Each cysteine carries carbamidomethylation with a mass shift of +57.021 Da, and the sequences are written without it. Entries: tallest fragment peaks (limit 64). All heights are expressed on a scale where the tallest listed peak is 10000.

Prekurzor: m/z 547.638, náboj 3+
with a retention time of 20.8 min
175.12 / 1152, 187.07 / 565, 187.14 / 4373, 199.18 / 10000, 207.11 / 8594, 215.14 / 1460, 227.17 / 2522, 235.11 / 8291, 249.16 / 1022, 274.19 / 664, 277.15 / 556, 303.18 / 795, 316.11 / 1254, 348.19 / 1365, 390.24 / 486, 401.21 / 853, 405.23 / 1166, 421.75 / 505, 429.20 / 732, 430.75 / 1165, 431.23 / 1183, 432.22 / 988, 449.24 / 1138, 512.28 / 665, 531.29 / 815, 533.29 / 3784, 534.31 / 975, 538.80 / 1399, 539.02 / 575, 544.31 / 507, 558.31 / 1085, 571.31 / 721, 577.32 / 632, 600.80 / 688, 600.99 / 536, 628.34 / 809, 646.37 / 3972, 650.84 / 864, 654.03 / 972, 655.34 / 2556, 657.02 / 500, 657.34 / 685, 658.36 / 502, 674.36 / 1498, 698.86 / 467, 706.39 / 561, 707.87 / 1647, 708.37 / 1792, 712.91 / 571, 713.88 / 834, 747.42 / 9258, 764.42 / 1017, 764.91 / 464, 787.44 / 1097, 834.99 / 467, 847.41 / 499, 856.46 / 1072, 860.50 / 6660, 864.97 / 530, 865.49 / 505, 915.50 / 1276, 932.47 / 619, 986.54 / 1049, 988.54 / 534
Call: LIGEELAQLK(gg)EQR
P(correct): 0.99
Modified residues: a diglycine remnant of ubiquitin on K10
Formula: C70H121N21O24
Calculated mass: 1639.8893 Da
Intensity explained: 26%
From protein: Ataxin-3 (ATXN3, P54252)
Species: Homo sapiens
Residues whose order the peaks leave open: G3-L6
What each peak is: {"a2": 199.18, "b2": 227.17, "y11 2+ M+1": 708.37, "y11 2+": 707.87, "y4": 674.36, "y6": 915.50, "internal-GEE": 316.11, "y1": 175.12, "y5": 787.44, "y7": 986.54, "y12 2+": 764.42, "y3": 432.22, "y2": 303.18, "internal-IGEE": 429.20, "y11-H2O 2+": 698.86}

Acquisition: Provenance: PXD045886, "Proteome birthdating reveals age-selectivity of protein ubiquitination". Taxonomy: Homo sapiens. Cell lysis in urea, trypsin or Lys-C digestion (S-Trap), optional Ke-GG antibody enrichment of ubiquitin remnant peptides or high-pH StageTip fractionation; nanoLC C18 120 min gradient on Orbitrap Fusion Lumos, DDA with 500K MS1 for NeuCode quantification. Recorded for this sample: treatment: vehicle (DMSO). Digestion was done with trypsin. Data were collected with HCD fragmentation on Orbitrap Fusion Lumos.